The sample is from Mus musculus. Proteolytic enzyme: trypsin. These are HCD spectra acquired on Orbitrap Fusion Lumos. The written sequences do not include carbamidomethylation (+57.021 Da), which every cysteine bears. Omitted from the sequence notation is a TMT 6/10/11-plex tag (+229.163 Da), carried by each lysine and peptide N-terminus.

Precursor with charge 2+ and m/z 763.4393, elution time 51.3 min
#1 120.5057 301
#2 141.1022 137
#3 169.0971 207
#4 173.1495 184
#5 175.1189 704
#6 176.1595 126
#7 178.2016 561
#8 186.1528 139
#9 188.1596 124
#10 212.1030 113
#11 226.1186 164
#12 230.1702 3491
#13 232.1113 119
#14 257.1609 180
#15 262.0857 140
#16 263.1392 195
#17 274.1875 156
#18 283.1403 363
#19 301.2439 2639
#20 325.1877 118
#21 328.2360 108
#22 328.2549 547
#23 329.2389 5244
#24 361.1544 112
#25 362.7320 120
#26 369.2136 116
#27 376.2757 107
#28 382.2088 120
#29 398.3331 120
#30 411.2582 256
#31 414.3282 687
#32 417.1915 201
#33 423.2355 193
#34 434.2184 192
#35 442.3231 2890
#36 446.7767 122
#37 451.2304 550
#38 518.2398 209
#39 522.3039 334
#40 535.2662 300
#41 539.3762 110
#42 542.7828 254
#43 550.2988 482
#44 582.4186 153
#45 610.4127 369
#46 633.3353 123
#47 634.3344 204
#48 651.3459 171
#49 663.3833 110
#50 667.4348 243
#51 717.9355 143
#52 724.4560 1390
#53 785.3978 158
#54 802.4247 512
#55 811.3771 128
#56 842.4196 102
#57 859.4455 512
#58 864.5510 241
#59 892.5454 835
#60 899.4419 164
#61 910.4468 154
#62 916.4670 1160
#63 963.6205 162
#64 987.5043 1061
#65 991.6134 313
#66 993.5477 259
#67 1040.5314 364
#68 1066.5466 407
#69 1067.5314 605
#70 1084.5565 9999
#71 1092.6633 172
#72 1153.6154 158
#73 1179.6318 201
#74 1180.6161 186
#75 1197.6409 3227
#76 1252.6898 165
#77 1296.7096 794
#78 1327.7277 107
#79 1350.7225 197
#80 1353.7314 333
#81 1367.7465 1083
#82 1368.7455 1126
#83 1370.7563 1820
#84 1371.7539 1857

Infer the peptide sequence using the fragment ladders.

The neutral mass is 1524.864 Da for the 2+ precursor at m/z 763.4393.

y ions read from the C-terminal end; the starting point is water plus a proton (19.018):
y1 175.1189: +156.1011 = R
y2 274.1875: +99.0686 = V
y3 434.2184: +160.0309 = C(+57.02)
y4 535.2662: +101.0478 = T
y5 634.3344: +99.0682 = V
y7 802.4247: +168.0903 = a gap that fits A + P (order open)
y8 859.4455: +57.0208 = G
y9 916.4670: +57.0215 = G
y10 987.5043: +71.0373 = A
y11 1084.5565: +97.0522 = P
y12 1197.6409: +113.0844 = L/I
From the end of the y ladder to the whole peptide (MH+): 328.23 = V with the terminal +229.16

Stepping through the b ions from the N-terminus, beginning from a proton (1.007):
b1 329.2389: +328.2316 = V with the terminal +229.16
b2 442.3231: +113.0842 = L/I
b3 539.3762: +97.0531 = P
b4 610.4127: +71.0365 = A
b5 667.4348: +57.0221 = G
b6 724.4560: +57.0212 = G
b8 892.5454: +168.0894 = a gap that fits A + P (order open)
b9 991.6134: +99.0680 = V
b10 1092.6633: +101.0499 = T
b11 1252.6898: +160.0265 = C(+57.02)
From the final b ion to the full peptide (MH+, water subtracted): 255.17 = a gap that fits R + V (order open)

Combined: VLPAGG(168.0894 Da)VTCVR. These steps give only the mass of each gap. L is written for L/I.

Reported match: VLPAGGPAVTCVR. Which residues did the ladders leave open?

- PA: calculated 168.090, observed 168.0894
Calculated mass 1524.865 Da; observed 1524.864 Da.

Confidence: 99%
Peaks accounted for: 141.1022 PA-CO internal, 169.0971 PA internal, 175.1189 y1, 212.1030 GGP internal, 226.1186 PAG internal, 230.1702 tag ion, 257.1609 y2-NH3, 262.0857 TC internal, 274.1875 y2, 283.1403 PAGG internal, 301.2439 a1, 325.1877 GPAV internal, 329.2389 b1, 361.1544 VTC internal, 369.2136 PAVT internal, 414.3282 a2, 417.1915 y3-NH3, 434.2184 y3, 442.3231 b2, 451.2304 PAGGPA internal, 518.2398 y4-NH3, 535.2662 y4, 539.3762 b3, 542.7828 y11++, 582.4186 a4, 610.4127 b4, 634.3344 y5, 667.4348 b5, 724.4560 b6, 785.3978 y7-NH3, 802.4247 y7, 842.4196 y8-NH3, 859.4455 y8, 864.5510 a8, 892.5454 b8, 899.4419 y9-NH3, 916.4670 y9, 963.6205 a9, 987.5043 y10, 991.6134 b9, 1066.5466 y11-H2O, 1067.5314 y11-NH3, 1084.5565 y11, 1092.6633 b10, 1179.6318 y12-H2O, 1180.6161 y12-NH3, 1197.6409 y12, 1252.6898 b11